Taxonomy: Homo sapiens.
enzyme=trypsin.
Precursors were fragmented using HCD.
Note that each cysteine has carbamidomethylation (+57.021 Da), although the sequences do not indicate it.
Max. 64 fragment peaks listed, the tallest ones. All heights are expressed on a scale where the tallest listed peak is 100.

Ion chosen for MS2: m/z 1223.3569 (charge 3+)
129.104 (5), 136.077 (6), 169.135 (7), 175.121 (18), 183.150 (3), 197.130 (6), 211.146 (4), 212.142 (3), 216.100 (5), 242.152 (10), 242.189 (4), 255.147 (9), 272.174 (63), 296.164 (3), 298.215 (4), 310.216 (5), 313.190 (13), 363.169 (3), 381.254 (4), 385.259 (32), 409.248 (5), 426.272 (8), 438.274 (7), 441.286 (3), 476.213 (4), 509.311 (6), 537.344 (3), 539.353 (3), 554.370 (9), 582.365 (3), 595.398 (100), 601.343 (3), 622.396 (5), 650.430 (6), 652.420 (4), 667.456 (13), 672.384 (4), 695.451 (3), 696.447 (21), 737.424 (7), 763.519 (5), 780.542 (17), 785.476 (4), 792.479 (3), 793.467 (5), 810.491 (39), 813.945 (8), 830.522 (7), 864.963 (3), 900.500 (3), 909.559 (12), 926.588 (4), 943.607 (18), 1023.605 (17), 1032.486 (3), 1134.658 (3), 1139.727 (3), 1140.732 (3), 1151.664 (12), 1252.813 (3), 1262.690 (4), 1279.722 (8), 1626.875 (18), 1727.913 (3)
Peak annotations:
| m/z | ion |
|---|---|
| 175.121 | y1 |
| 272.174 | y2 |
| 385.259 | y3 |
| 595.398 | y5 |
| 696.447 | y6 |
| 810.491 | y7 |
| 909.559 | y8 |
| 1023.605 | y9 |
| 1151.664 | y10 |
| 1279.722 | y11 |
| 1626.875 | y14 |
| 813.945 | y14 2+ |
| 1727.913 | y15 |
| 242.189 | b2 |
| 554.370 | b5 |
| 667.456 | b6 |
| 780.542 | b7 |
| 943.607 | b8 |
| 1139.727 | b10 |
| 1252.813 | b11 |
| 255.147 | y2-NH3 |
| 792.479 | y7-H2O |
| 793.467 | y7-NH3 |
| 1262.690 | y11-NH3 |
| 169.135 | b3-H2O 2+ |
| 537.344 | b5-NH3 |
| 650.430 | b6-NH3 |
| 763.519 | b7-NH3 |
| 183.150 | internal PI-CO |
| 197.130 | internal PV |
| 211.146 | internal PI |
| 216.100 | internal NT |
| 242.152 | internal LQ |
| 298.215 | internal ALI |
| 310.216 | internal PVL |
| 313.190 | internal LQA |
| 363.169 | internal FNT |
| 426.272 | internal LQAL |
| 438.274 | internal PVLQ |
| 441.286 | internal KLQA |
| 509.311 | internal PVLQA |
| 622.396 | internal PVLQAL |
| 136.077 | imm. Y |
| 1140.732 | b10 13C |
Potential peptides:
#1 LKLQALIYPVLQALDFNTPSYQQNVNTPILPR (0.98)
Elemental formula: C170H271N43O47; Calculated mass: 3667.0138 Da; Intensity explained: 87%; Cleavages seen: 19 of 31; Protein match: Neutral cholesterol ester hydrolase 1 (NCEH1, Q6PIU2); Location: 214-245; Neutral mass: 3667.049 Da; Residues the ladder does not order: L1-K2, L3-A5, P9-V10, Q12-N17, P19-Y21, P28-I29